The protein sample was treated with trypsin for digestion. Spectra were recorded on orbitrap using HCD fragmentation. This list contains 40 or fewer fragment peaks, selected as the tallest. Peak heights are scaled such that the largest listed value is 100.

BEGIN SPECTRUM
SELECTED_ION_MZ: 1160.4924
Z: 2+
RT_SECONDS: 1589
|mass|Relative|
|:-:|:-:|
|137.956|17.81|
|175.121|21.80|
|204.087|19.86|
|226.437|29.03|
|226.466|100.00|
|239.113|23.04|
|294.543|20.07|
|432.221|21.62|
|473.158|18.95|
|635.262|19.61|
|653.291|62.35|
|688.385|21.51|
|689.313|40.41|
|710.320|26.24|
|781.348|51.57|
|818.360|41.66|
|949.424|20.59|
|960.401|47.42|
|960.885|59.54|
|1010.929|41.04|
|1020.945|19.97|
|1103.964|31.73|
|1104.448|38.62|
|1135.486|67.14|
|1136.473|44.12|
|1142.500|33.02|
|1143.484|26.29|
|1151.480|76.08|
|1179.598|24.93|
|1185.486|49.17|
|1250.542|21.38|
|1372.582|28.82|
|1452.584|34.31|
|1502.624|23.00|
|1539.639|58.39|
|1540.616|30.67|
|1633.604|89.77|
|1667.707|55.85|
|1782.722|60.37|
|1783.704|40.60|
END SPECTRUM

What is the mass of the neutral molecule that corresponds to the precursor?
(m/z − 1.00728) × 2 = 2318.970 Da.

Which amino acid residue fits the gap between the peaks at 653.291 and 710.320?
The spacing comes out at 57.029. That corresponds to glycine (G), residue mass 57.021.

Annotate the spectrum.
175.121: y1, 239.113: int(TH), 432.221: y3, 653.291: b6, 689.313: y5, 710.320: b7, 781.348: b8, 818.360: y6, 960.401: y16++, 1010.929: y17++, 1103.964: y19++, 1135.486: y8, 1151.480: precursor-H2O++, 1185.486: b12, 1452.584: y11, 1502.624: b14, 1539.639: y12, 1667.707: y14, 1782.722: y15

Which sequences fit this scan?
IGETHDGASTTDWMEQEQER
Probability: 0.99

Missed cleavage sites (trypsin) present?
None were missed.

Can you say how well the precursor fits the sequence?
With a calculated m/z of 1160.4928, the error comes to -0.3 ppm.